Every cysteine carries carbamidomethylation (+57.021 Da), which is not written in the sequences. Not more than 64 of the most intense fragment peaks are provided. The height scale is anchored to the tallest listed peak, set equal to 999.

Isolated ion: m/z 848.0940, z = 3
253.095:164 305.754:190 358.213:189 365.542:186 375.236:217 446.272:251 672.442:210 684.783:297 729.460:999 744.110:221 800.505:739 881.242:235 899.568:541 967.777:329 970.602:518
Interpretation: YCTFNDDIQGTASVAVAGLLASLR (highly likely, 90%)
Molecular formula: C110H176N30O37S
Calculated mass: 2541.2533 Da
Bonds covered: 7 of 23
Source protein: Malic enzyme (LOC113518815, A0A6J1WUN0)
Protein positions: 338-361
Organism: Galleria mellonella
Order not shown by the fragments: Y1-V14, S22-R24
Ions assigned: 358.213 -> y3-NH3, 375.236 -> y3, 446.272 -> y4, 672.442 -> y6, 729.460 -> y7, 800.505 -> y8, 899.568 -> y9, 970.602 -> y10

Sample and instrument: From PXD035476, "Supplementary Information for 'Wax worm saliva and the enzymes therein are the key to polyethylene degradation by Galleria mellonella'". The biological source of the sample is Galleria mellonella. Experimental condition: material: saliva; time: larva; medium: beeswax. Proteolytic enzyme: trypsin. Acquisition was done on Q Exactive HF.